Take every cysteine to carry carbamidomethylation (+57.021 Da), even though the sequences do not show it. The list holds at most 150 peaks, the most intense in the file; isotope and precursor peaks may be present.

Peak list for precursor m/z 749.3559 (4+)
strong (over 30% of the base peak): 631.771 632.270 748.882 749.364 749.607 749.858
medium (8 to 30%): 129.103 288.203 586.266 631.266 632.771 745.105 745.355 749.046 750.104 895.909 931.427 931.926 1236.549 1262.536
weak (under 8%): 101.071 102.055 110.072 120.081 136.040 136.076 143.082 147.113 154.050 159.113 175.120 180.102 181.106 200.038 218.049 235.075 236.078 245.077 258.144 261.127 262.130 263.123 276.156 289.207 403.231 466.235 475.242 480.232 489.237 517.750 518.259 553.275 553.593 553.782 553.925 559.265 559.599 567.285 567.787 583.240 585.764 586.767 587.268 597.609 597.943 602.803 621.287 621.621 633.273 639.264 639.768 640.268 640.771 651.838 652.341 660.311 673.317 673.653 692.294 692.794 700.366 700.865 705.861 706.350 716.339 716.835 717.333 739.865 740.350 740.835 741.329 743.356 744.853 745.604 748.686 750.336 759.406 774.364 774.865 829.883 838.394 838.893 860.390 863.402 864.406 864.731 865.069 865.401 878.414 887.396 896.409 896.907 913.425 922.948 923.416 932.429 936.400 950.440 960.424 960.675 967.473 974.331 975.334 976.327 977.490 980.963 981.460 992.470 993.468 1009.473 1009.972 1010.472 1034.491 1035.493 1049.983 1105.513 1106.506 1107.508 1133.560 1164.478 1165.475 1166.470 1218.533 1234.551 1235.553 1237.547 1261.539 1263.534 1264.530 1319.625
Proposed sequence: EKDRDFSVGVADQHQQEEHQLDQQK - very high
Formula: C124H192N40O47 | Precursor error: +2.7 ppm | Share of listed intensity explained: 21% | Precursor neutral mass: 2993.394 Da
Ion assignments: [(147.113, "y1"), (403.231, "y3"), (518.259, "y4"), (759.406, "y6"), (774.364, "y12²⁺"), (838.394, "y13²⁺"), (559.265, "y13³⁺"), (895.909, "y14²⁺"), (597.609, "y14³⁺"), (931.427, "y15²⁺"), (621.287, "y15³⁺"), (980.963, "y16²⁺"), (1009.473, "y17²⁺"), (673.317, "y17³⁺"), (258.144, "b2"), (489.237, "b8²⁺"), (1034.491, "b9"), (517.750, "b9²⁺"), (1133.560, "b10"), (567.285, "b10²⁺"), (602.803, "b11²⁺"), (1319.625, "b12"), (660.311, "b12²⁺"), (1049.983, "b18²⁺"), (129.103, "y1-H2O"), (829.883, "y13-NH3²⁺"), (887.396, "y14-NH3²⁺"), (860.390, "b7-H2O"), (480.232, "b8-H2O²⁺"), (102.055, "a1"), (744.853, "precursor-H2O⁴⁺"), (745.105, "precursor-NH3⁴⁺"), (101.071, "Imm-Q"), (110.072, "Imm-H"), (120.081, "Imm-F"), (559.599, "y13³⁺ iso1"), (567.787, "b10²⁺ iso1"), (597.943, "y14³⁺ iso1"), (621.621, "y15³⁺ iso1"), (673.653, "y17³⁺ iso1"), (745.355, "precursor-NH3⁴⁺ iso1"), (745.604, "precursor-NH3⁴⁺ iso2"), (774.865, "y12²⁺ iso1"), (838.893, "y13²⁺ iso1"), (896.409, "y14²⁺ iso1"), (896.907, "y14²⁺ iso2"), (931.926, "y15²⁺ iso1"), (932.429, "y15²⁺ iso2"), (981.460, "y16²⁺ iso1"), (1009.972, "y17²⁺ iso1"), (1010.472, "y17²⁺ iso2"), (1035.493, "b9 iso1")]

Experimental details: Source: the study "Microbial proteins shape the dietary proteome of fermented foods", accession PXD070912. Sample conditions: material: tempeh; extract: SDS lysate, S-Trap tryptic peptides. Proteins were subjected to digestion with trypsin. Fragment spectra were generated by HCD and measured on Orbitrap Exploris 480.